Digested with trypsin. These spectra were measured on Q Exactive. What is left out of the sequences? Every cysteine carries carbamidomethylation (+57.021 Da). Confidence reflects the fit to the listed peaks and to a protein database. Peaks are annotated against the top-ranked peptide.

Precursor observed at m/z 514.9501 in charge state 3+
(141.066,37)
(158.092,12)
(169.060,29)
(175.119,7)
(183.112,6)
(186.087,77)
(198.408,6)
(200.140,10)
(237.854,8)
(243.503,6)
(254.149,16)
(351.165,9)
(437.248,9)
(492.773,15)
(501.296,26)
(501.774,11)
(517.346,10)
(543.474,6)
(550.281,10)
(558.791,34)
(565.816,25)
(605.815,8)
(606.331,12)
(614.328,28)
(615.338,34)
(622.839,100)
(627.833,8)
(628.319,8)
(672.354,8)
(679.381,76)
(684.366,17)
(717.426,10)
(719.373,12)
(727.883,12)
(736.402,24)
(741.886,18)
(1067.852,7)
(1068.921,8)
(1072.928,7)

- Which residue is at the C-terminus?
  Residue: lysine (K).

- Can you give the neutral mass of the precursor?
  The m/z less the proton mass (1.00728), all multiplied by 3, is 1541.828 Da.

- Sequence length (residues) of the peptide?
  Length: 13 residues.

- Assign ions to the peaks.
  517.346 y4; 717.426 y6; 501.296 y8++; 565.816 y9++; 622.839 y10++; 679.381 y11++; 736.402 y12++; 186.087 b2; 200.140 y3-NH3++; 614.328 y10-NH3++; 727.883 y12-NH3++; 169.060 b2-NH3; 158.092 a2

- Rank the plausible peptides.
  ANINEQREATLRK - 99%